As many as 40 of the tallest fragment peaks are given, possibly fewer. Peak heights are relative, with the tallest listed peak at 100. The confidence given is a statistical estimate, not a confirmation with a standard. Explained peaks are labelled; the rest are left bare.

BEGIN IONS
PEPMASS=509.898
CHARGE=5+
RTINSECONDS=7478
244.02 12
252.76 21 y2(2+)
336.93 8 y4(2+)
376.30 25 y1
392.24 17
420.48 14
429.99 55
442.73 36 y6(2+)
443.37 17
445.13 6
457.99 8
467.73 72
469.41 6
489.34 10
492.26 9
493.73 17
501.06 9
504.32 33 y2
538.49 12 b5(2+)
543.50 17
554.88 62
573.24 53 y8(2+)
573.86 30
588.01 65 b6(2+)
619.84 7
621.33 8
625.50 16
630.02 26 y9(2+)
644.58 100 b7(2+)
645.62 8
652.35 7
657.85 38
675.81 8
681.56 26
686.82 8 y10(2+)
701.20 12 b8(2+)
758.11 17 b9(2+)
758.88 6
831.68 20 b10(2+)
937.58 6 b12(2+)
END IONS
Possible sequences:
* (tmt)-DK(tmt)FPEVIINFPDPAQK(tmt) | near certain, 99%
Share of listed intensity explained: 48%; Bond coverage: 9 of 15; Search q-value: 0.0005; Source protein: Vigilin (HDLBP, Q00341); Protein's organism: Homo sapiens; Neutral mass: 2544.454 Da

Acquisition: The sample originates from Homo sapiens. Recorded for this sample: fraction: 18. The peptides result from digestion with trypsin. Mass spectrometer: Orbitrap Fusion Lumos. Fragmentation method: CID. The fragment scans are low resolution (about ±0.5 m/z).